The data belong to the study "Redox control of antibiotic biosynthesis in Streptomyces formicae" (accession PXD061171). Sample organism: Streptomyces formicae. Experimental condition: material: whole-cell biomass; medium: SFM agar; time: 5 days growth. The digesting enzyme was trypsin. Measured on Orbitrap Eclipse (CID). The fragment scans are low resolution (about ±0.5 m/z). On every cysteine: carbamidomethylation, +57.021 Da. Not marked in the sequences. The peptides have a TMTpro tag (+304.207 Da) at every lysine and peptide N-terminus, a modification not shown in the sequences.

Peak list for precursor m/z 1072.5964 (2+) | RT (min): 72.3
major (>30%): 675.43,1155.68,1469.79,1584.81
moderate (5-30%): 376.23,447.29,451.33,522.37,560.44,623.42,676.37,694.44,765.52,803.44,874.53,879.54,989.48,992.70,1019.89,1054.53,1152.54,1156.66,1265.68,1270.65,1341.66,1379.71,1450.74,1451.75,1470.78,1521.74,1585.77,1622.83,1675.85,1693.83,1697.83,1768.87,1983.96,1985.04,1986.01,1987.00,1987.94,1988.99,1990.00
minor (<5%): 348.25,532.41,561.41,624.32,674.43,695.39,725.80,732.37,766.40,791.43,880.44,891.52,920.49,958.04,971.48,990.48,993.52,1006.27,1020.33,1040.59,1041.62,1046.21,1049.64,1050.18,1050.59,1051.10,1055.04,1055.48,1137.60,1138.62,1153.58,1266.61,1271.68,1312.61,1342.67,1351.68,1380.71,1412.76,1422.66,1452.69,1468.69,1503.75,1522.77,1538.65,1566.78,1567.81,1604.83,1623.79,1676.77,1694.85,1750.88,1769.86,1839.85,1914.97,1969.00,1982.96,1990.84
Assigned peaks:
348.25 → a1
376.23 → b1
447.29 → b2
451.33 → y1
522.37 → y2
532.41 → a3
560.44 → b3
561.41 → b3 isotope
623.42 → y3
624.32 → y3 isotope
674.43 → b4
694.44 → y4
695.39 → y4 isotope
765.52 → y5
766.40 → y5 isotope
879.54 → y6
880.44 → y6 isotope
992.70 → y7
993.52 → y7 isotope
1155.68 → y8
1156.66 → y8 isotope
1270.65 → y9
1271.68 → y9 isotope
1341.66 → y10
1342.67 → y10 isotope
1412.76 → y11
1469.79 → y12
1470.78 → y12 isotope
1566.78 → y13-NH3
1604.83 → b14-NH3
1675.85 → b15-NH3
1676.77 → b15-NH3 isotope
Assignment: AAINGAADYLNAATAK picked at isotope +1
Conf.: highly likely
Modifications: only the fixed ones
Measured neutral mass: 2143.178 Da (M+1 peak)